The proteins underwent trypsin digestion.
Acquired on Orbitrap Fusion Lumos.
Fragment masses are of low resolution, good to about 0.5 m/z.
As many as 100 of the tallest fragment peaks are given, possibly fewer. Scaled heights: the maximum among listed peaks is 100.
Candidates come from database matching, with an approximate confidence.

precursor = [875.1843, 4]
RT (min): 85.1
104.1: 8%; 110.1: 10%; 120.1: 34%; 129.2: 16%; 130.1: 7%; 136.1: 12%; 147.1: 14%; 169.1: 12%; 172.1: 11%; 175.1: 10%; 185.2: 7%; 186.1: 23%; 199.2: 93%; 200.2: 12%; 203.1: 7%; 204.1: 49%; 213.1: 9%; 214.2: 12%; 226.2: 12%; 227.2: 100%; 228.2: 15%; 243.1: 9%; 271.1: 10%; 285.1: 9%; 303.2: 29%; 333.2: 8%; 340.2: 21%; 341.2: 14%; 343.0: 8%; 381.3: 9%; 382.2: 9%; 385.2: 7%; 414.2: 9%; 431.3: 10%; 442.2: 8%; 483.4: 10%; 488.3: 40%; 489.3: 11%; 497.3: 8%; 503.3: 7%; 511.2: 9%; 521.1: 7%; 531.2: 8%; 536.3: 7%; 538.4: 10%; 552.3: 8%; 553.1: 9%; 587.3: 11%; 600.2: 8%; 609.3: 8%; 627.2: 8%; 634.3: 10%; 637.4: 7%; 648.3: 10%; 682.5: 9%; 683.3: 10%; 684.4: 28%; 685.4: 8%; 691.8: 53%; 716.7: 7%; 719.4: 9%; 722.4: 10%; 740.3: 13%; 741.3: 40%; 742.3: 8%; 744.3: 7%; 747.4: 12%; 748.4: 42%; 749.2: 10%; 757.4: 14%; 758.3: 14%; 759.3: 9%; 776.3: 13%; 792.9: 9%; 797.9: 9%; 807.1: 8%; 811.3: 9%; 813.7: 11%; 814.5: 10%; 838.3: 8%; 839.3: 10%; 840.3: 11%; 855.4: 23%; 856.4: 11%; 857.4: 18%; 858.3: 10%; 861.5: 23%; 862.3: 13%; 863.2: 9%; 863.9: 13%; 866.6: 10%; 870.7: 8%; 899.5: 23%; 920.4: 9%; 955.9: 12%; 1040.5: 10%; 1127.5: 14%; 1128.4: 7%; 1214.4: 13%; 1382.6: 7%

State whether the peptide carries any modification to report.
No.

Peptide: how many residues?
Its length is 34 residues.

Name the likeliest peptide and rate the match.
LILPDQGLHVDGGQYDMVNAFSSGQNGPVGQVGK
Estimated probability: 0.99

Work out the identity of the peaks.
b2 227.2, a2 199.2, y2 204.1, y8 741.3, y5 488.3, F immonium 120.1, y3 303.2, y7 684.4, b16^2+ 861.5, y9 855.4, y2-H2O 186.1, b3 340.2, y1 147.1, y12 1127.5, y13 1214.4, Y immonium 136.1, y5 isotope 489.3, y6 587.3, y9 isotope 856.4, H immonium 110.1, y11 1040.5, b14^2+ 722.4, y4 431.3, y3-H2O 285.1, y4-NH3 414.2, b7-H2O 719.4, y8 isotope 742.3, b5 552.3, M immonium 104.1, y7 isotope 685.4, prec-H2O^4+ 870.7, y12 isotope 1128.4

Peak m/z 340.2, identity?
Assignment for m/z 340.2: b3, i.e. the first 3 residues (LIL), charge 1+.

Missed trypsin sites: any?
Missed sites: 0.